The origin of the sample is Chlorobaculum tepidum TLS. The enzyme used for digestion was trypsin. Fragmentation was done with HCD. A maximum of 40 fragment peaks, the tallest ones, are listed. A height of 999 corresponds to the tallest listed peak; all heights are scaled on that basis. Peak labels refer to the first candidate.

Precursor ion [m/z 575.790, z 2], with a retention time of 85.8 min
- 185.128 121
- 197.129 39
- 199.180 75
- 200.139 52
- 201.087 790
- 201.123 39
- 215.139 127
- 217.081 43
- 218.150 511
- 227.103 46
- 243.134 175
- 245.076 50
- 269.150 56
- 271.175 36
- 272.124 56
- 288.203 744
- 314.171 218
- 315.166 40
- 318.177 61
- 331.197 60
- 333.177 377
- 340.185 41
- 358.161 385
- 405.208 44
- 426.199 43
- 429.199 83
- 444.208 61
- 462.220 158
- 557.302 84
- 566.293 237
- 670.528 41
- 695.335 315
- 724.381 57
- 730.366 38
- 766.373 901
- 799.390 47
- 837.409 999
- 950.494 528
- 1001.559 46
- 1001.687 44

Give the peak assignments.
y2 +LR (288.203) | y4 +YD (566.293) | y5 +E (695.335) | y6 +A (766.373) | y7 +A (837.409) | y8 +L (950.494) | b2 +AE (201.087) | b3 +L (314.171) | y2-NH3 (271.175) | internal-LA (185.128) | internal-EL-CO (215.139) | internal-EL (243.134) | internal-AAE (272.124)

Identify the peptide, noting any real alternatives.
AELAAEYDLR
Match confidence: 99%

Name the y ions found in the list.
y2, y4, y5, y6, y7 and y8.